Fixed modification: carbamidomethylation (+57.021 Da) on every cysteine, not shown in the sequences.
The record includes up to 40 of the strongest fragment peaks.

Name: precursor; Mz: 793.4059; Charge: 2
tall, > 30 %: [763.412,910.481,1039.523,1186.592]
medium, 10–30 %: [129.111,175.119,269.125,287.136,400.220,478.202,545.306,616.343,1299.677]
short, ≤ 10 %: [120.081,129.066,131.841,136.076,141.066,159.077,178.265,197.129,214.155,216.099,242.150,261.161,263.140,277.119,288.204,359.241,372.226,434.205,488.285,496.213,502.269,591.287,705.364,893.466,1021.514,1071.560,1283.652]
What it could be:
1. ASQIFEFFAGEALR	near certain, 99%
Modified residues: none; Molecular formula: C74H108N18O21; Monoisotopic mass: 1584.7936 Da; Precursor error: +2.3 ppm; Bond coverage: 12 of 13; Species: Rhizobium etli; Observed mass: 1584.797 Da; Order taken from the database: A1-S2
Peak assignments:
| m/z | ion |
|---|---|
| 175.119 | y1 |
| 288.204 | y2 |
| 359.241 | y3 |
| 488.285 | y4 |
| 545.306 | y5 |
| 616.343 | y6 |
| 763.412 | y7 |
| 910.481 | y8 |
| 1039.523 | y9 |
| 1186.592 | y10 |
| 1299.677 | y11 |
| 159.077 | b2 |
| 287.136 | b3 |
| 400.220 | b4 |
| 1021.514 | y9-H2O |
| 705.364 | y12-H2O 2+ |
| 141.066 | b2-H2O |
| 269.125 | b3-H2O |
| 372.226 | a4 |
| 129.066 | internal AG |
| 214.155 | internal QI-CO |
| 216.099 | internal SQ |
| 242.150 | internal QI |
| 261.161 | internal IF |
| 277.119 | internal FE |
| 120.081 | immonium F |

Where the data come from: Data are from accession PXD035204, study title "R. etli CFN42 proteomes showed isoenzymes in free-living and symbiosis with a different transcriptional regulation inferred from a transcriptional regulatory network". The analysed material came from Rhizobium etli CFN 42. Sample details: strain: CFN42; material: free-living cells; setting: free-living culture; time: 6 h growth; medium: minimal medium with ammonium chloride and succinate. The protease used was trypsin. Instrument and fragmentation method: LTQ, HCD.